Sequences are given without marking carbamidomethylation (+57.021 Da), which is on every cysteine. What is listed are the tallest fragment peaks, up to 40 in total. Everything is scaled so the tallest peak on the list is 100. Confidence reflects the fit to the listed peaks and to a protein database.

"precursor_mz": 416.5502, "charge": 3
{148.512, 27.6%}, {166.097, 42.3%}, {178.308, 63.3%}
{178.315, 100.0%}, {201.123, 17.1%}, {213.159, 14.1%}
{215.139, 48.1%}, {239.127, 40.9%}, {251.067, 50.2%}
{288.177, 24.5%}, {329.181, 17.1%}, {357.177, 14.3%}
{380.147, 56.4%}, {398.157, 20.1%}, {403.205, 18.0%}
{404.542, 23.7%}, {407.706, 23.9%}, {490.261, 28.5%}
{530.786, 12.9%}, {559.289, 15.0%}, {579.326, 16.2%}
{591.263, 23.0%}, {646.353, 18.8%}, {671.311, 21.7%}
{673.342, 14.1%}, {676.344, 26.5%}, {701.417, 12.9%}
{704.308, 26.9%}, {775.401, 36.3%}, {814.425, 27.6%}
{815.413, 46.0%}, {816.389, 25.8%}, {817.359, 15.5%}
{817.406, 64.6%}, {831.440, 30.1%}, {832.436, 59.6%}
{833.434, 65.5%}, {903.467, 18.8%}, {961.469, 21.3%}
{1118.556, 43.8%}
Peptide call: NRDASTLQSQK
Match confidence: confident
Other possibilities: none close
Calculated mass: 1246.6266 Da
Bond coverage: 6 of 10
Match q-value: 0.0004
Order not fixed by the main ion series: A4-L7, S9-Q10
Annotated peaks:
m/z 288.177: c2
m/z 403.205: c3
m/z 490.261: y4
m/z 559.289: z10^2
m/z 775.401: c7
m/z 903.467: c8
m/z 961.469: z9
m/z 1118.556: c10

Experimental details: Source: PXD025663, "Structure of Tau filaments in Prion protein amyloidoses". The sample is from Homo sapiens. The sample: material: frontal cortex; clinical group: Alzheimer disease; extract: sarkosyl-insoluble Tau fraction. enzyme=trypsin. For these measurements the instrument was Orbitrap Fusion Lumos and fragmentation was done by EThcD.